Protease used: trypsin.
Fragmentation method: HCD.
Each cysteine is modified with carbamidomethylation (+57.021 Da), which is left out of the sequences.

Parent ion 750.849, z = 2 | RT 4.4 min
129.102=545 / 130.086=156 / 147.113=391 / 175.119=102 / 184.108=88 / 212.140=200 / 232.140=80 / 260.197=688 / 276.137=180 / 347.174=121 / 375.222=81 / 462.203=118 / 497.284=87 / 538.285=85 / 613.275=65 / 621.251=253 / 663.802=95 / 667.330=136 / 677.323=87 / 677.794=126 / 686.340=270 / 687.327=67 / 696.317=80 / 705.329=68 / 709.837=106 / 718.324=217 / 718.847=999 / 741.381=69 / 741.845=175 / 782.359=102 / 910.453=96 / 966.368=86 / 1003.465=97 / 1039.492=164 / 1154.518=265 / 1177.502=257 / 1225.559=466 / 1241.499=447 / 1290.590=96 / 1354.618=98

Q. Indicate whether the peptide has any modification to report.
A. The answer is yes: oxidation on M1.

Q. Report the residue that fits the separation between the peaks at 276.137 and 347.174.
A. The observed gap, 71.037, agrees with the residue mass of alanine (A), 71.037.

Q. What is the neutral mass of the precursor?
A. (m/z − 1.00728) × 2 = 1499.683 Da.

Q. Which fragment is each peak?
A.
  147.113 y1
  260.197 y2
  375.222 y3
  538.285 y4
  667.330 y5
  782.359 y6
  910.453 y7
  1039.492 y8
  1154.518 y9
  1225.559 y10
  613.275 y10(2+)
  677.323 y11(2+)
  276.137 b2
  347.174 b3
  462.203 b4
  1241.499 b10
  621.251 b10(2+)
  677.794 b11(2+)
  129.102 y1-H2O
  130.086 y1-NH3
  212.140 b2-CH4SO
  1177.502 b10-CH4SO
  1290.590 b11-CH4SO
  718.847 parent-CH4SO(2+)
  741.845 parent-H2O(2+)

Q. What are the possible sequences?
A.
1. M(+15.99)KADEKDEYDIK: confident, 99%